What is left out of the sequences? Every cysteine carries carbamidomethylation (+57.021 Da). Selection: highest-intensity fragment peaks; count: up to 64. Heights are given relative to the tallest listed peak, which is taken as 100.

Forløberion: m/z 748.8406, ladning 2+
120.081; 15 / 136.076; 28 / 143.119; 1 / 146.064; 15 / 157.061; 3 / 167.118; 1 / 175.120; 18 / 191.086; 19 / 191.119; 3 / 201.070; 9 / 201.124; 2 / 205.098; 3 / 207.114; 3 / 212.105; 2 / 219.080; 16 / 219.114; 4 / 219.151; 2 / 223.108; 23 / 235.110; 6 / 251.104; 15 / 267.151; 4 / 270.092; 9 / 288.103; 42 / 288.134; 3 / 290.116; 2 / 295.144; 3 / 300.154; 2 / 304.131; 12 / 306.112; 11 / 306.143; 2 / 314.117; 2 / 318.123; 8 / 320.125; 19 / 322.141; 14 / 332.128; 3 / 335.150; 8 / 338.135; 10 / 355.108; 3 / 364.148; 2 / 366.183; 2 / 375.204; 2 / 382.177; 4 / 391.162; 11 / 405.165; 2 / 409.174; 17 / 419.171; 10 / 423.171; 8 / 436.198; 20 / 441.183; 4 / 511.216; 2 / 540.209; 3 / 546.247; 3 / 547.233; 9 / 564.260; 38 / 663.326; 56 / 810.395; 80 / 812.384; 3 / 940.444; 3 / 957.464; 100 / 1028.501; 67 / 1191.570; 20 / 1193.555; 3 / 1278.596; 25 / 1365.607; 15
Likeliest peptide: MSSYAFFVQTCR - firm, 99%
Elemental formula: C66H97N17O19S2; Precursor error: +5.2 ppm
Interpreted peaks:
mz,ion
120.081,immonium F
136.076,immonium Y
175.120,y(1)
191.086,a(2)
191.119,internal AF-CO
201.070,b(2)-H2O
207.114,internal YA-CO
219.080,b(2)
219.114,internal AF
223.108,internal SY-CO
235.110,internal YA
251.104,internal SY
267.151,internal FF-CO
288.103,b(3)-H2O
295.144,internal FF
304.131,internal SYA-H2O
306.112,b(3)
318.123,y(2)-NH3
320.125,internal SSY-H2O
322.141,internal SYA
335.150,y(2)
338.135,internal SSY
366.183,internal AFF
375.204,internal FVQ
382.177,internal YAF
409.174,internal SSYA
419.171,y(3)-NH3
436.198,y(3)
540.209,b(5)
546.247,y(4)-H2O
547.233,y(4)-NH3
564.260,y(4)
663.326,y(5)
810.395,y(6)
940.444,y(7)-NH3
957.464,y(7)
1028.501,y(8)
1191.570,y(9)
1278.596,y(10)

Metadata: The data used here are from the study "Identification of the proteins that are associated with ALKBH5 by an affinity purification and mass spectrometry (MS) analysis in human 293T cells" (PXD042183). The sample was sourced from Homo sapiens. The sample: strain: HEK293T; material: nuclear extract; genotype: overexpression of HA-tagged ALKBH5; treatment: anti-HA affinity purification (bait HA-ALKBH5); medium: DMEM with 10% fetal bovine serum; extract: anti-HA immunoprecipitate, in-gel. The sample was digested using trypsin. Acquisition: HCD on Q Exactive.